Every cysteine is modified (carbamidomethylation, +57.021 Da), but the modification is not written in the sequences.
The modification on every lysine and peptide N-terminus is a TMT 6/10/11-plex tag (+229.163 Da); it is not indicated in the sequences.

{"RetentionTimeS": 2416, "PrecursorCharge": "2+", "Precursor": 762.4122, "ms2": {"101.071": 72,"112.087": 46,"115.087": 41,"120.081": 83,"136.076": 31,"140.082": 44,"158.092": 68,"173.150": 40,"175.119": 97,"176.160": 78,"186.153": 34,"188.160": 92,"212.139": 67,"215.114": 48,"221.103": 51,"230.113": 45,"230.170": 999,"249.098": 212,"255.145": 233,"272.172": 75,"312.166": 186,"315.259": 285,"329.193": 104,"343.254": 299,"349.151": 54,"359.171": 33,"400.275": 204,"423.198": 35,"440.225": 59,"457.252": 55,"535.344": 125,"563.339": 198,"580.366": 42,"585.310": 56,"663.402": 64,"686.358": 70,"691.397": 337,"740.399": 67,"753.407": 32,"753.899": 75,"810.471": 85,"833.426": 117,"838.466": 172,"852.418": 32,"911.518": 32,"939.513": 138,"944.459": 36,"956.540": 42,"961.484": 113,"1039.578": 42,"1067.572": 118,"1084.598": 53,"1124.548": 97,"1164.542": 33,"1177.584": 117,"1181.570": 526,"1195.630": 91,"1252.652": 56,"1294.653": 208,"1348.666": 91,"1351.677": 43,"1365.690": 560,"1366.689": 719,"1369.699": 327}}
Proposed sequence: LGYQFTQQGPR
Confidence: almost certain, 99%
Runners-up: n/a
Modifications: only the fixed ones; Error: +0.2 ppm; Cleavages seen: 10 of 10; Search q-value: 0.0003; Organism: Rattus norvegicus; Precursor neutral mass: 1522.810 Da
Matched peaks:
* 101.071 = immonium Q
* 112.087 = immonium R-NH3
* 120.081 = immonium F
* 136.076 = immonium Y
* 158.092 = y1-NH3+
* 175.119 = y1+
* 230.113 = internal TQ
* 230.170 = whole tag
* 255.145 = y2-NH3+
* 272.172 = y2+
* 312.166 = y3-NH3+
* 315.259 = a1+
* 329.193 = y3+
* 343.254 = b1+
* 349.151 = internal GYQ
* 400.275 = b2+
* 440.225 = y4-NH3+
* 457.252 = y4+
* 535.344 = a3+
* 563.339 = b3+
* 585.310 = y5+
* 663.402 = a4+
* 686.358 = y6+
* 691.397 = b4+
* 753.407 = precursor-H2O++
* 753.899 = precursor-NH3++
* 810.471 = a5+
* 833.426 = y7+
* 838.466 = b5+
* 911.518 = a6+
* 939.513 = b6+
* 944.459 = y8-NH3+
* 961.484 = y8+
* 1039.578 = a7+
* 1067.572 = b7+
* 1124.548 = y9+
* 1164.542 = y10-NH3+
* 1181.570 = y10+
* 1195.630 = b8+
* 1252.652 = b9+

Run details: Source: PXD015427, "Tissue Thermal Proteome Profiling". The sample derives from Rattus norvegicus. Proteins were cut into peptides with trypsin. Instrument and fragmentation method: Q Exactive, HCD.